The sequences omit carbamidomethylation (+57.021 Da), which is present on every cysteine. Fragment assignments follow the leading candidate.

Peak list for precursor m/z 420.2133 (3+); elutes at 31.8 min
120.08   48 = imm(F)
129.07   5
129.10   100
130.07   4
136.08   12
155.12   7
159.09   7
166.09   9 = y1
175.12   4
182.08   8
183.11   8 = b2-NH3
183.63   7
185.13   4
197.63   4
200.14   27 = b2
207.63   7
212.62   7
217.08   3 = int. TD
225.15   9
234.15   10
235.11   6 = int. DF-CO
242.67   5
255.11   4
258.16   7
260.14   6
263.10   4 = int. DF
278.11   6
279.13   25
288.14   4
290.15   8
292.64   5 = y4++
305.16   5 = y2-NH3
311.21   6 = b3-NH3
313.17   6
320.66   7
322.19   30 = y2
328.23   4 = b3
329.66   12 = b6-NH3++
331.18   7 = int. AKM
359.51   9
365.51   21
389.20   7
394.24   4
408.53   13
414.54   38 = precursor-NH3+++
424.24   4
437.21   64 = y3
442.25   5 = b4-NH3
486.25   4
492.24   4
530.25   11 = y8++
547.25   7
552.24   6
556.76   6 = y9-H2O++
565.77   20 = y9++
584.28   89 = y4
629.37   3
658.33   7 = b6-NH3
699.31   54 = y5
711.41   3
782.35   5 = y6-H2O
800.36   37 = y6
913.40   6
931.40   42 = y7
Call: KAKMTDFDRF
Confidence: 99%
Competing matches: none
Theoretical neutral mass: 1257.6176 Da
Error: +0.4 ppm
Explained intensity: 60%
Cleavages seen: 9 of 9
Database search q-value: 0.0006
Protein's organism: Homo sapiens
Precursor neutral mass: 1257.618 Da
Order not shown by the fragments: none

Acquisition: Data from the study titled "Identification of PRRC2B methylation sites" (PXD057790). The sample was sourced from Homo sapiens. Conditions of this sample: strain: HEK 293T; extract: chymotrypsin digest. The peptides come from proteins digested with chymotrypsin. The peptide ions were fragmented by HCD; the mass spectrometer was Q Exactive.